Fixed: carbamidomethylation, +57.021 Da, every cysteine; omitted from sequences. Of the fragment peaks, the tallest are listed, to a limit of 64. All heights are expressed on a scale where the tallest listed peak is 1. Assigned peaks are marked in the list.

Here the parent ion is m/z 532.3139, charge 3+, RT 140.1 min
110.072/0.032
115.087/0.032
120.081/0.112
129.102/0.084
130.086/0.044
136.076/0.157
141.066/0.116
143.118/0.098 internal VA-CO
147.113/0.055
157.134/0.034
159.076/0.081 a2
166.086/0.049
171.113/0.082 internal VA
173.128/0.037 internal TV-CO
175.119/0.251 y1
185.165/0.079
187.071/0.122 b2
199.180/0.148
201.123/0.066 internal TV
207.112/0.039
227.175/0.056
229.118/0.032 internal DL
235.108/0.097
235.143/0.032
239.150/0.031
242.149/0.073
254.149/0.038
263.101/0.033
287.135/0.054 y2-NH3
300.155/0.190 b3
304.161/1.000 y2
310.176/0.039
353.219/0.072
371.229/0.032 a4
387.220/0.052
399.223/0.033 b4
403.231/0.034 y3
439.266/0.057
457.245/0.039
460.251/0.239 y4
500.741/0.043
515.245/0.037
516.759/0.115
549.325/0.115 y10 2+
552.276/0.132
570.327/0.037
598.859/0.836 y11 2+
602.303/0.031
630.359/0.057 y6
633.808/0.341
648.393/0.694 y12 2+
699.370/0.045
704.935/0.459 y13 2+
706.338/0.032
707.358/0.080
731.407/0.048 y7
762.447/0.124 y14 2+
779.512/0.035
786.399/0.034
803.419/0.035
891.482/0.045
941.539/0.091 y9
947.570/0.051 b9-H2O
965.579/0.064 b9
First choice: ADLVVRPLTVAGVER (confident, 99%)
Mods: none
Theoretical neutral mass: 1593.9202 Da
Error: -0.2 ppm
Matched intensity: 65%
Bonds covered: 12 of 14
Stretches of unproven order: P7-L8, V10-A11

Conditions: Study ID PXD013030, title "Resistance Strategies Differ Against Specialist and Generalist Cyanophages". The sample: organism: Synechococcus; treatment: uninfected. Digestion was done with trypsin. Fragmentation by HCD; spectra measured on Q Exactive.